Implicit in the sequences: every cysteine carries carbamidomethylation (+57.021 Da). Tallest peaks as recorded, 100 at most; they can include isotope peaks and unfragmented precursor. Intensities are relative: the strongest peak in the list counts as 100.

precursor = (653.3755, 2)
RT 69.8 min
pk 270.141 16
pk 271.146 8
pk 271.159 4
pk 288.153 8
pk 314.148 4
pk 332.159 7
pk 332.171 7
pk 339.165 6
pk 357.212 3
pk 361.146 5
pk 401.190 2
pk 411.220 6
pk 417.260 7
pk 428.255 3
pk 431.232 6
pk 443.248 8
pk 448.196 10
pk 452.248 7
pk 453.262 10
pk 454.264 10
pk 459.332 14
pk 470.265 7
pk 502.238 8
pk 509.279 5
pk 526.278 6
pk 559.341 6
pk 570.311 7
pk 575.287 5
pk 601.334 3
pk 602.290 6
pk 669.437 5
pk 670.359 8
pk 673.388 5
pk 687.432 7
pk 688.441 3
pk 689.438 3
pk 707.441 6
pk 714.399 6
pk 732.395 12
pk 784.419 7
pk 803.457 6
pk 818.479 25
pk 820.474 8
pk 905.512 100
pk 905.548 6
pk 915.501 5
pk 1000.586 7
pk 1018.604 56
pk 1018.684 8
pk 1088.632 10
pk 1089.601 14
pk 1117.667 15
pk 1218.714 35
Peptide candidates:
1. STVISMIDKLAK (confidence 99%)
Molecular formula: C57H104N14O18S | Theoretical neutral mass: 1304.7374 Da | Backbone bonds with an ion: 8 of 11 | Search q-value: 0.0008 | From protein: Small ribosomal subunit protein bS20 (rpsT, A5FA35) | Protein positions: 49-60 | Measured neutral mass: 1304.736 Da | Order not fixed by the main ion series: K9-K12
Fragment ions: b_3-H2O (270.141), b_3 (288.153), IDK internal (357.212), VISM internal (431.232), y_8^2+ (453.262), y_4 (459.332), b_5-H2O (470.265), y_10^2+ (559.341), y_6-H2O (669.437), y_6 (687.432), y_6 13C (688.441), y_6 13C2 (689.438), b_7-H2O (714.399), b_7 (732.395), y_7 (818.479), y_8 (905.512), y_9-H2O (1000.586), y_9 (1018.604), y_10 (1117.667), y_11 (1218.714)

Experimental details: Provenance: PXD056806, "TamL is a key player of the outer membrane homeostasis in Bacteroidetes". The sample comes from Flavobacterium johnsoniae. Conditions of this sample: medium: CYE medium. Digestion: trypsin. Instrument | timsTOF Pro.